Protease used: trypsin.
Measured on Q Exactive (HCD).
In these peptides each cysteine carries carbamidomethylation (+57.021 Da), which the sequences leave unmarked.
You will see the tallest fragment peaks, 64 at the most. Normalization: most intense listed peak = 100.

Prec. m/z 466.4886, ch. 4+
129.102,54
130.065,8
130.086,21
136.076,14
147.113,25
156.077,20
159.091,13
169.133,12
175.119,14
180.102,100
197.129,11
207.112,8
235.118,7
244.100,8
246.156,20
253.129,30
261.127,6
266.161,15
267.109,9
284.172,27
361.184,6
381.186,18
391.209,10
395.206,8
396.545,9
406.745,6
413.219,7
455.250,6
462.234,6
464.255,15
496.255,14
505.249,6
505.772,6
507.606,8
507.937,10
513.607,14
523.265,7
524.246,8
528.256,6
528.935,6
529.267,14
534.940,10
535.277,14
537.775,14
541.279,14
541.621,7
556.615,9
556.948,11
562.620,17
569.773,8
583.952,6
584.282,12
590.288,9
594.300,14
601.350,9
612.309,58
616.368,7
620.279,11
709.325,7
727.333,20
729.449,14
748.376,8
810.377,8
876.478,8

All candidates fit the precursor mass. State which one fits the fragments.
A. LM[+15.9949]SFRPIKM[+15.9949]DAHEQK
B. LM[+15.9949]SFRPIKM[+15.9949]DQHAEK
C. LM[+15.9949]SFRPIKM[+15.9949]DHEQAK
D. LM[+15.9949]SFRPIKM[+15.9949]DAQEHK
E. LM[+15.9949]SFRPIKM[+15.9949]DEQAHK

D fits best.

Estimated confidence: confident
Interpreted peaks: 129.102 (y(1)-18); 130.086 (y(1)-17); 147.113 (y(1)); 197.129 (b(2)-64); 207.112 (y(3)(2+)); 261.127 (b(2)); 266.161 (y(2)-18); 284.172 (y(2)); 391.209 (int SFR); 395.206 (y(3)-18); 413.219 (y(3)); 462.234 (precursor-17(4+)); 523.265 (y(4)-18); 524.246 (y(4)-17); 534.940 (y(13)(3+)); 535.277 (y(13)(3+) iso1); 583.952 (y(14)(3+)); 584.282 (y(14)(3+) iso1); 594.300 (y(5)-18); 612.309 (y(5)); 709.325 (y(6)-18); 727.333 (y(6)); 748.376 (b(6)); 810.377 (y(7)-64)